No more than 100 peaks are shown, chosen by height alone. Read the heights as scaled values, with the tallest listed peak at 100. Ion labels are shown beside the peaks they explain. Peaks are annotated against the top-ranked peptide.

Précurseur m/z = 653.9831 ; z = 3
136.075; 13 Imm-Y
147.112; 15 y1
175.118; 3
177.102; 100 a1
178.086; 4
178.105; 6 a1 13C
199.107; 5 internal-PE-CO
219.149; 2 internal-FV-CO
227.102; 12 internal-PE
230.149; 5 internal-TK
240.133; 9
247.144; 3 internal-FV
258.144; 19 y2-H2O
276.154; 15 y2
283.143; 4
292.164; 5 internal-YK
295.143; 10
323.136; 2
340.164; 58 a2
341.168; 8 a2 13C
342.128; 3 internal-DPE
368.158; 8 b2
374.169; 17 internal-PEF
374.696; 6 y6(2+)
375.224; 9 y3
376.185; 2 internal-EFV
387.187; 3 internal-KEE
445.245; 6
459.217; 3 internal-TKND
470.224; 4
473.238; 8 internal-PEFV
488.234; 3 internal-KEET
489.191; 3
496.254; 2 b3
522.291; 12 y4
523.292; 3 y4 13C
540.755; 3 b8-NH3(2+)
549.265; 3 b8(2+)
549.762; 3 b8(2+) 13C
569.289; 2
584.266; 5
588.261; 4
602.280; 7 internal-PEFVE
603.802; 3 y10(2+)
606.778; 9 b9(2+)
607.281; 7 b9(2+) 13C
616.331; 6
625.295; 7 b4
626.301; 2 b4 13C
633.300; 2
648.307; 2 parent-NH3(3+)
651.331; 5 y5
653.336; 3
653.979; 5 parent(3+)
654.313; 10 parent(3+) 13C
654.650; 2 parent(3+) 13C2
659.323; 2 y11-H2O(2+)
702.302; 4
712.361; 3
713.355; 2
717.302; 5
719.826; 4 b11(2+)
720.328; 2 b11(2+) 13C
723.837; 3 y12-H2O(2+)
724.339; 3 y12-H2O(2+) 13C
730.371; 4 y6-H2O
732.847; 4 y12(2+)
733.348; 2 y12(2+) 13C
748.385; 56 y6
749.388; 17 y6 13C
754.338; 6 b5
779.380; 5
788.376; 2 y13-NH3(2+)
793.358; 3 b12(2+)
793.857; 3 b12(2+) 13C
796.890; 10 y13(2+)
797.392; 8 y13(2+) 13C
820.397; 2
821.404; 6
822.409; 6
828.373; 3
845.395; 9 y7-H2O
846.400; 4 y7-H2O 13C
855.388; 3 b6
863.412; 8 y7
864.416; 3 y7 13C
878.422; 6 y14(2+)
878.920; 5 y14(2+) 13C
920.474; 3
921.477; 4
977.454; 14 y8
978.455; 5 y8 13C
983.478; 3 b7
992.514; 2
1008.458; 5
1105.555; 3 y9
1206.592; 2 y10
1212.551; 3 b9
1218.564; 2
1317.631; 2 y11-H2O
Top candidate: [+57.0215]-FYKEETKNDPEFVEK (high, 85%); alternatively something unlisted (very low, 15%)
PTMs: carbamidomethylation on the N-terminus
Formula: C89H130N20O30
Precursor mass error: +0.7 ppm
Backbone bonds with an ion: 14 of 14
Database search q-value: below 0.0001
Protein's organism: Phaeodactylum tricornutum
Order not fixed by the main ion series: none

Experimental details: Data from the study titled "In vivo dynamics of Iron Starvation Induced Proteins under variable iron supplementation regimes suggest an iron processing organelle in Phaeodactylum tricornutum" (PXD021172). The sample analysed here came from Phaeodactylum tricornutum. Experimental condition: material: cells. The proteins underwent trypsin digestion. Tandem mass spectra were obtained on Q Exactive Plus.